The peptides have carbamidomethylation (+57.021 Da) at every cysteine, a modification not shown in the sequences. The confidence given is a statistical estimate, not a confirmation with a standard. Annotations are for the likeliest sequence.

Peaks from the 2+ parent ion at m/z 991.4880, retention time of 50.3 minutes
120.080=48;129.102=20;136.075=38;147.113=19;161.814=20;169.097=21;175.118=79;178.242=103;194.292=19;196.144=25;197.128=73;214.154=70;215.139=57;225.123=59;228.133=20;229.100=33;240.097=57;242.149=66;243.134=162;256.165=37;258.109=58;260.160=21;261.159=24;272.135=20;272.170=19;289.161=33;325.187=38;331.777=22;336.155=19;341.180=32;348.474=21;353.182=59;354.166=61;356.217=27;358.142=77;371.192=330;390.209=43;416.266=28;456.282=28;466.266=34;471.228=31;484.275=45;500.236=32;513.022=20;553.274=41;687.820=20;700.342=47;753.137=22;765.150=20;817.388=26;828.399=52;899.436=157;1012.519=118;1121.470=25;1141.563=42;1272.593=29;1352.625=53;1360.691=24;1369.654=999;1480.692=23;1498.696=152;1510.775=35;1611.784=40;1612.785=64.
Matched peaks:
175.118  y1
289.161  y2
390.209  y3
553.274  y4
700.342  y5
828.399  y6
899.436  y7
1012.519  y8
1141.563  y9
1272.593  y10
1369.654  y11
1498.696  y12
1611.784  y13
243.134  b2
371.192  b3
484.275  b4
272.135  y2-NH3
1352.625  y11-NH3
1480.692  y12-H2O
225.123  b2-H2O
353.182  b3-H2O
354.166  b3-NH3
466.266  b4-H2O
215.139  a2
456.282  a4
214.154  internal QL-CO
229.100  internal PM
240.097  internal EQ-H2O
242.149  internal QL
258.109  internal EQ
358.142  internal EPM
471.228  internal LEPM
500.236  internal EQLE
120.080  imm. F
136.075  imm. Y
1612.785  y13 M+1
Suggested sequence: LEQLEPMEIAQFYTNR (near certain, 99%)
Modifications: none
Formula: C88H136N22O28S
Precursor error: -0.0 ppm
Explained intensity: 81%
Cleavages seen: 14 of 15
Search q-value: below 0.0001
Measured neutral mass: 1980.961 Da

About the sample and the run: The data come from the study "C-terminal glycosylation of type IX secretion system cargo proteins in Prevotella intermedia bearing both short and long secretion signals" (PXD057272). The sample is from Prevotella intermedia ATCC 25611 = DSM 20706. The sample: strain: ATCC 25611; medium: brain-heart infusion and tryptic soy broth with hemin, vitamin K and cysteine; time: 24 h growth. Proteins were subjected to digestion with trypsin. Measurements were performed with Orbitrap Fusion Lumos as the instrument.